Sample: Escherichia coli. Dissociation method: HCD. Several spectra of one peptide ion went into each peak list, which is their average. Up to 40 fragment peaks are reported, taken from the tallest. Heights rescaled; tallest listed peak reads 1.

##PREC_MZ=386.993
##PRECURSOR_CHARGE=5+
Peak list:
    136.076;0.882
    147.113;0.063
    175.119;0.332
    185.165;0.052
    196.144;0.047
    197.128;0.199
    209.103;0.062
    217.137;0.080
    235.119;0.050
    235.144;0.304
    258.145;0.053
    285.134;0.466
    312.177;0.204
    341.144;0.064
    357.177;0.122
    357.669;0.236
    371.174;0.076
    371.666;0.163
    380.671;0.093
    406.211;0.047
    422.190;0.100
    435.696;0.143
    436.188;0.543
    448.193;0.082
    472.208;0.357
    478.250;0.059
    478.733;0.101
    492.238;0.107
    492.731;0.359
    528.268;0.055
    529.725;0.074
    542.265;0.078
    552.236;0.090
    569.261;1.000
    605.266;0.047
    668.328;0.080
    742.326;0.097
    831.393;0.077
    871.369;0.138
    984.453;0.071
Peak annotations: 136.076 -> Imm-Y; 175.119 -> y1; 197.128 -> int(VP); 209.103 -> int(AH); 285.134 -> y4^2+; 312.177 -> y2; 371.174 -> b7-18^2+; 371.666 -> b7-17^2+; 435.696 -> b8-18^2+; 436.188 -> b8-17^2+; 472.208 -> y3; 492.238 -> b9-18^2+; 492.731 -> b9-17^2+; 542.265 -> b10-17^2+; 552.236 -> y4-17; 569.261 -> y4; 605.266 -> b6-17; 668.328 -> y5; 742.326 -> b7-17; 831.393 -> y6; 871.369 -> b8-17; 984.453 -> b9-17
Best hit: QLAHDGHELVYVPC(cam)HR 0.90
Modified residues: carbamidomethylation on C14 | Elemental formula: C84H127N27O24S | Matched intensity: 77% | Bond coverage: 6 of 15 | Stretches of unproven order: Q1-V10